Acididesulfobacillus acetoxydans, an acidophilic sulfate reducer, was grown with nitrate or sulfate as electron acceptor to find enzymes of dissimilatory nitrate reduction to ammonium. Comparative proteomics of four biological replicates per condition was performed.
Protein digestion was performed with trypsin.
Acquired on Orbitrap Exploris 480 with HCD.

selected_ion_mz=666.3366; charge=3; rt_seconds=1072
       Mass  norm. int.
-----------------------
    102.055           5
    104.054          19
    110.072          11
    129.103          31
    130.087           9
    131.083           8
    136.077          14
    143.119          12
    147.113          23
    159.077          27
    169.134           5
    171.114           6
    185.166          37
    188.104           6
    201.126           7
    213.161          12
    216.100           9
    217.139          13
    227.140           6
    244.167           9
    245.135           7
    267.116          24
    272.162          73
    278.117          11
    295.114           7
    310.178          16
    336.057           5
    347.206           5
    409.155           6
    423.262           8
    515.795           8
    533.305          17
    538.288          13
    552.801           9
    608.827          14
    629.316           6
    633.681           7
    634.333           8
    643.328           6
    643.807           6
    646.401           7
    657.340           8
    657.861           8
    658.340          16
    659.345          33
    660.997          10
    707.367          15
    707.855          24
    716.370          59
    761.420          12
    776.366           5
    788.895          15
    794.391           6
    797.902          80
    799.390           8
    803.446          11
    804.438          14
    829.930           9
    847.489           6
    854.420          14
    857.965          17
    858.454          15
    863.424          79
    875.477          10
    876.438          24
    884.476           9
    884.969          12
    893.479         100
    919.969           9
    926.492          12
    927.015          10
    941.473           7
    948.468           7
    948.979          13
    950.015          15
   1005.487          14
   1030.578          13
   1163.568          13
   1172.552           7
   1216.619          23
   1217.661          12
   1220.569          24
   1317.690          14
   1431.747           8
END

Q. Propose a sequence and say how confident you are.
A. TGIMYNTGEGGLHKDLYK
Certainty: 99%

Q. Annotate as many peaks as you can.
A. 147.113 y(1), 310.178 y(2), 423.262 y(3), 538.288 y(4), 803.446 y(6), 1030.578 y(9), 515.795 y(9)(2+), 1216.619 y(11), 608.827 y(11)(2+), 1317.690 y(12), 659.345 y(12)(2+), 1431.747 y(13), 716.370 y(13)(2+), 797.902 y(14)(2+), 863.424 y(15)(2+), 919.969 y(16)(2+), 948.468 y(17)(2+), 159.077 b(2), 272.162 b(3), 129.103 y(1)-H2O, 130.087 y(1)-NH3, 707.367 y(13)-H2O(2+), 707.855 y(13)-NH3(2+), 788.895 y(14)-H2O(2+), 854.420 y(15)-H2O(2+), 131.083 a(2), 244.167 a(3), 188.104 internal NT-CO, 216.100 internal NT, 217.139 internal IM-CO, 245.135 internal IM, 267.116 internal MY-CO, 278.117 internal YN, 295.114 internal MY, 409.155 internal MYN, 102.055 immonium E, 104.054 immonium M, 110.072 immonium H, 136.077 immonium Y
Likely also present: IGGTEDDISVTAR/2 at m/z 667.34, with 171.114 b(2), 347.206 y(3), 533.305 y(5), 761.420 y(7), 1005.487 y(9), 1163.568 y(11)